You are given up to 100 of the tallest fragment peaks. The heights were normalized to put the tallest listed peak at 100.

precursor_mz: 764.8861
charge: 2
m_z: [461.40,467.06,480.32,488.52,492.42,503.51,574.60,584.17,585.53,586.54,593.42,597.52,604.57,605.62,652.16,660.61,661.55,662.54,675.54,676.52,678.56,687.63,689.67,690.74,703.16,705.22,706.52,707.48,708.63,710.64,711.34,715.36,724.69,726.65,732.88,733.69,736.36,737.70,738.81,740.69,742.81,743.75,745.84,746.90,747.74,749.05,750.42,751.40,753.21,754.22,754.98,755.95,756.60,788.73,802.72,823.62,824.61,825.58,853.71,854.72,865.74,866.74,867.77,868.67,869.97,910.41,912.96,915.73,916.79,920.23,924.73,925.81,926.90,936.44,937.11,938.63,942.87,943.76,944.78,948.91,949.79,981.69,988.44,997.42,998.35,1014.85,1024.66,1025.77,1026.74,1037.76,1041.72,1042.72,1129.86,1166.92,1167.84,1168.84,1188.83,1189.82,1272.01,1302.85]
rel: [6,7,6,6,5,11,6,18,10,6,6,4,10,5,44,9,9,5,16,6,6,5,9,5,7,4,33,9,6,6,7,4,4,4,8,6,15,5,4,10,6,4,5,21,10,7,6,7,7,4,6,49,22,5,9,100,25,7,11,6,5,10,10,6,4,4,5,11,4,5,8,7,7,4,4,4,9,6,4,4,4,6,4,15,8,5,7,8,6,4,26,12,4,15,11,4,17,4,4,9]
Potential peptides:
* LLNFW[Dioxidation]PSM[Oxidation]FGLR | very likely
Modified residues: dioxidation on W5 and oxidation on M8
Chemical formula: C72H105N17O18S
Error: +2.1 ppm
Explained intensity: 39%
Neutral mass: 1527.758 Da
Residues whose order the peaks leave open: S7-M8, F9-R12
Ions assigned: y7 at 823.62, precursor-H2O 2+ at 755.95, y10 2+ at 652.16, b5 at 706.52, y8 at 1041.72, y7 13C at 824.61, y9 at 1188.83, y8 13C at 1042.72, b5 13C at 707.48, y10 at 1302.85, b5-NH3 at 689.67, y8-NH3 at 1024.66, b4 at 488.52, a5 at 678.56, b5-NH3 13C at 690.74, y4 at 492.42, y6 at 726.65, y9 13C at 1189.82, b8 at 1037.76

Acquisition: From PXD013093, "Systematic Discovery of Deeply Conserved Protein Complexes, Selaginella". The specimen is from Selaginella moellendorffii. Peptides were generated by digestion with trypsin. Recorded on Orbitrap Fusion Lumos. Low-resolution MS/MS; allow 0.5 m/z on fragment masses.